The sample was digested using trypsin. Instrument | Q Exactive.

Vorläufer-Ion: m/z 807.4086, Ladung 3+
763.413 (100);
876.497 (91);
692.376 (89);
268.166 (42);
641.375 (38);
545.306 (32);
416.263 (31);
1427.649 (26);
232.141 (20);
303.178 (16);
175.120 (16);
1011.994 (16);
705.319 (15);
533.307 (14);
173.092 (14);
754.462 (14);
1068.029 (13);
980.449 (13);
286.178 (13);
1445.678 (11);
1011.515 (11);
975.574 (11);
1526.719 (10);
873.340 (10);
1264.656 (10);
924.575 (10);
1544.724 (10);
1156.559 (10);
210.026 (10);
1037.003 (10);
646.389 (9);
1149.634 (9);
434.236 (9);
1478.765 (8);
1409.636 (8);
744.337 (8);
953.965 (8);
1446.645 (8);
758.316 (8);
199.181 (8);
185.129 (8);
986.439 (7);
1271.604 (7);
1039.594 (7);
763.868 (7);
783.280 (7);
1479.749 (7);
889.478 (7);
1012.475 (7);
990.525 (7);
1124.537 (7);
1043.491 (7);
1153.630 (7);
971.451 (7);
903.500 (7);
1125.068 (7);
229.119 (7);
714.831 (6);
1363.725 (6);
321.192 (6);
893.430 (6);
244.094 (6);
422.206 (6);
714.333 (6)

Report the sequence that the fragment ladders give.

Precursor at m/z 807.4086 and 3+, hence neutral mass 2419.204 Da.

y ions: C-terminus first, starting mass water plus a proton (19.018):
y1 175.120: +156.102 = R
y2 232.141: +57.021 = G
y3 303.178: +71.037 = A
y4 416.263: +113.085 = L/I
y5 545.306: +129.043 = E
y6 692.376: +147.070 = F
y7 763.413: +71.037 = A
y8 876.497: +113.084 = L/I
y9 975.574: +99.077 = V
y11 1149.634: +174.060 = possibly S + S
y12 1264.656: +115.022 = D
y13 1363.725: +99.069 = V
y14 1478.765: +115.040 = D
Mass difference, last y ion to MH+: 941.45 = unidentified residues

b series read N-terminus first; origin at a proton (1.007):
b2 173.092: +172.085 = a gap (could be A + T, in either order)
b3 286.178: +113.086 = L/I
b ion 1156.559: +870.381 = unidentified residues
b ion 1271.604: +115.045 = D
b ion 1544.724: +273.120 = a gap (could be C(+57.02) + L/I, or S + W, in either order)

Between the cleavages of b 286.178 and y 1478.765, by the precursor mass: 656.28 = unidentified residues

The steps fix <gap 172.085>L<gap 656.28>DVD<gap 174.060>VLAFELAGR, where a mass stands for residues that they leave open. Each L may be isoleucine.

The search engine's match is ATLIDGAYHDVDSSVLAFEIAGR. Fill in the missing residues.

AT accounts for the 172.085 gap (calc. 172.085).
IDGAYH accounts for the 656.28 gap (calc. 656.292).
SS accounts for the 174.060 gap (calc. 174.064).
Its calculated mass is 2419.202 Da, and the precursor gives 2419.204.

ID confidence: 99%
What each peak is:
173.092: b2
175.120: y1
185.129: internal LA
229.119: internal ID
232.141: y2
244.094: internal DGA
268.166: b3-H2O
286.178: b3
303.178: y3
416.263: y4
545.306: y5
692.376: y6
714.333: b14-H2O^2
714.831: b14-H2O^2 M+1
763.413: y7
763.868: b15-H2O^2
876.497: y8
953.965: y18^2
975.574: y9
1068.029: y20^2
1149.634: y11
1156.559: b11
1264.656: y12
1271.604: b12
1363.725: y13
1427.649: b14-H2O
1478.765: y14
1526.719: b15-H2O
1544.724: b15